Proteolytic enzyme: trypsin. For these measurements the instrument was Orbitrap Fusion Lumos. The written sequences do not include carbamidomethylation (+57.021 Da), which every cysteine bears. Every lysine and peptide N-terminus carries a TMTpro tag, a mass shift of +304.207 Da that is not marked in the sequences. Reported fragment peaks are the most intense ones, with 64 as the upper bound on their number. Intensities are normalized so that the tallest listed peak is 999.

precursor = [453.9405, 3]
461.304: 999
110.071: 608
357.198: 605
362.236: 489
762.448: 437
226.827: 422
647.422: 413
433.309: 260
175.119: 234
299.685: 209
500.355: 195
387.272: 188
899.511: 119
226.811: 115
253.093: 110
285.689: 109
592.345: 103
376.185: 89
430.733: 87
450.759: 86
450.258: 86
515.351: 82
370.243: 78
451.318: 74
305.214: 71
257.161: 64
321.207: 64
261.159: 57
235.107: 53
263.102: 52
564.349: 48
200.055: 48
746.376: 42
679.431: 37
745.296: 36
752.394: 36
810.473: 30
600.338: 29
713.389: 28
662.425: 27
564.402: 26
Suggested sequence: GVHDFILVR, probability 99%
Modifications: only the fixed ones; Explained intensity: 81%; Backbone bonds with an ion: 7 of 8; Order not shown by the fragments: L7-V8
What each peak is: 110.071 = imm. H, 175.119 = y1, 235.107 = DF-CO internal, 253.093 = HD internal, 257.161 = y2-NH3, 261.159 = FI internal, 263.102 = DF internal, 299.685 = b3 2+, 305.214 = cleaved tag, 357.198 = b4 2+, 362.236 = b1, 370.243 = y3-NH3, 376.185 = DFI internal, 387.272 = y3, 430.733 = b5 2+, 433.309 = a2, 450.258 = y7 2+, 450.759 = y7 2+ M+1, 461.304 = b2, 500.355 = y4, 647.422 = y5, 713.389 = b4, 762.448 = y6, 899.511 = y7